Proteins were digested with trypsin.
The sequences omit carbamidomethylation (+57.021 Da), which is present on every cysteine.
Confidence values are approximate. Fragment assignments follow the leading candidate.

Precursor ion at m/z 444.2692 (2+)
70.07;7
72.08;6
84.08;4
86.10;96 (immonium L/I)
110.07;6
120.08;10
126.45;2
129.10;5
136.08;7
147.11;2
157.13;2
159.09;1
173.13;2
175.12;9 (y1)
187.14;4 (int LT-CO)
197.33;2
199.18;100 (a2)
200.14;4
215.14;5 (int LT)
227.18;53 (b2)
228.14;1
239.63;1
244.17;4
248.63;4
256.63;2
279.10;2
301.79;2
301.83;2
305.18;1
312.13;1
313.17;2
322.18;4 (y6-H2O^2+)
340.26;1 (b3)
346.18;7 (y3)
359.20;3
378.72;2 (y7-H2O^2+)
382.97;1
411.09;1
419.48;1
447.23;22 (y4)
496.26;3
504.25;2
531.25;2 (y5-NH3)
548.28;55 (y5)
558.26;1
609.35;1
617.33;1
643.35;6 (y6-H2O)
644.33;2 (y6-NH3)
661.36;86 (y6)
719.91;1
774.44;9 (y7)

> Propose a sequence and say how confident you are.
1. LLLTTGNR | high

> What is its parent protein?
D-3-phosphoglycerate dehydrogenase (SMACR_01573, A0A8S9A2F5), residues 108 to 115.

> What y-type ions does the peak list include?
y1, y3, y4, y5, y6 and y7.

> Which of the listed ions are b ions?
b2 and b3.

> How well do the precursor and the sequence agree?
Calculation gives m/z 444.2691, hence an error of +0.3 ppm.